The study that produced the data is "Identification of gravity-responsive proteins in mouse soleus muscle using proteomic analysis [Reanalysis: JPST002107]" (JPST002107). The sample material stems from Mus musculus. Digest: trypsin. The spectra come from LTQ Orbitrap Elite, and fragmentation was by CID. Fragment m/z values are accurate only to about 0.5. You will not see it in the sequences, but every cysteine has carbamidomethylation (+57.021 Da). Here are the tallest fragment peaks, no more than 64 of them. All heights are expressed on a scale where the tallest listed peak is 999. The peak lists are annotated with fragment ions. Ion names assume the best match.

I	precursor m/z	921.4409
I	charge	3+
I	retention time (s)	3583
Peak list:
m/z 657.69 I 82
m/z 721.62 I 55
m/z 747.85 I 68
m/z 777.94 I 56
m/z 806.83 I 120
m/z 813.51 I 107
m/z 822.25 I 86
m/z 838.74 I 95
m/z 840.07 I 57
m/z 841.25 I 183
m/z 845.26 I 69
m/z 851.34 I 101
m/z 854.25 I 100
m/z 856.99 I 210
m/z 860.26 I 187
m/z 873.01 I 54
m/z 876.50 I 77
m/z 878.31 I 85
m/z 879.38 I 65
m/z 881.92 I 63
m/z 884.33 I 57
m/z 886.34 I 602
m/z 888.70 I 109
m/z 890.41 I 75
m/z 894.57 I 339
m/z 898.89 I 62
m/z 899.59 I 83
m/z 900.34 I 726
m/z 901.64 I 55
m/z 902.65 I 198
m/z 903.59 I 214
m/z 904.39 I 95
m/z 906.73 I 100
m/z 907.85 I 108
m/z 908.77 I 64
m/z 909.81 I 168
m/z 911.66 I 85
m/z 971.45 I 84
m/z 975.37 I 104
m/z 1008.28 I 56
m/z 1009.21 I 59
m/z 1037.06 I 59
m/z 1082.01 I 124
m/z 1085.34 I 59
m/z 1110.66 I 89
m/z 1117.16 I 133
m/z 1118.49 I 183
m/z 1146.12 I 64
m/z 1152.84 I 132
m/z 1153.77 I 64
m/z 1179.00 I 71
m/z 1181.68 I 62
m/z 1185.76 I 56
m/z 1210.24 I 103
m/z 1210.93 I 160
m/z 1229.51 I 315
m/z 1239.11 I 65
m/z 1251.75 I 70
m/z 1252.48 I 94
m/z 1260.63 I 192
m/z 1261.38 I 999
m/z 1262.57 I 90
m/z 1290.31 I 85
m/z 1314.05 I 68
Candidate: unknown
Observed mass: 2761.301 Da